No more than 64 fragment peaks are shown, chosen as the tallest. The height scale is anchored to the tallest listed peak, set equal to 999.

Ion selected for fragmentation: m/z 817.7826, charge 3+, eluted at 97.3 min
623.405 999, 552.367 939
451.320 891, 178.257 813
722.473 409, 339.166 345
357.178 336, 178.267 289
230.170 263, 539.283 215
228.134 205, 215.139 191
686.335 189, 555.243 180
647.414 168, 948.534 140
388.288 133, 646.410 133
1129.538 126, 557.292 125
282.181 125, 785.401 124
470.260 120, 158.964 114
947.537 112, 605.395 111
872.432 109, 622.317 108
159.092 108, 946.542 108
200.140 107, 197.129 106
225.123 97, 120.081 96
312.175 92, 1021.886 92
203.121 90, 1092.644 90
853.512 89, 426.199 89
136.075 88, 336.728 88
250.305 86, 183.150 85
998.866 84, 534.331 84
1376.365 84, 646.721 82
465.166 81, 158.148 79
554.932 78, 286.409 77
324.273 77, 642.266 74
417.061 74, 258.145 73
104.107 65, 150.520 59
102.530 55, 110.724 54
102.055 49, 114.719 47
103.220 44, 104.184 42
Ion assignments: 451.320 is y1 | 552.367 is y2 | 623.405 is y3 | 722.473 is y4 | 853.512 is y5 | 357.178 is b3 | 470.260 is b4 | 557.292 is b5 | 1129.538 is b11 | 605.395 is y3-H2O | 1092.644 is y8-H2O | 225.123 is b2-H2O | 339.166 is b3-H2O | 539.283 is b5-H2O | 102.055 is a1 | 215.139 is a2 | 200.140 is IN-CO internal | 228.134 is IN internal | 258.145 is SGL internal
Interpretation: EINLSPDSSSVIVSGLMVATK(tmtpro) (prob. 0.90)
PTMs: a TMTpro tag on K21 | Formula: C100[13C]7H184N24[15N]2O36S | Calculated mass: 2450.3263 Da | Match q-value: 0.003 | Organism: Mus musculus | Order not shown by the fragments: E1-N3, P6-V11, I12-L16

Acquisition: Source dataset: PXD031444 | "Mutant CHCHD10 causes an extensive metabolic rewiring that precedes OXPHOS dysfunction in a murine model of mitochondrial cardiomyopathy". The sample analysed here came from Mus musculus. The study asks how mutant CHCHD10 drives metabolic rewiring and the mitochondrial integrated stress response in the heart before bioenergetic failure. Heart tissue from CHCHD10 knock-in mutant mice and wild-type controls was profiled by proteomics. Conditions of this sample: material: heart. Proteins were proteolysed with trypsin. Precursors were fragmented using HCD; instrument: Orbitrap Fusion Lumos.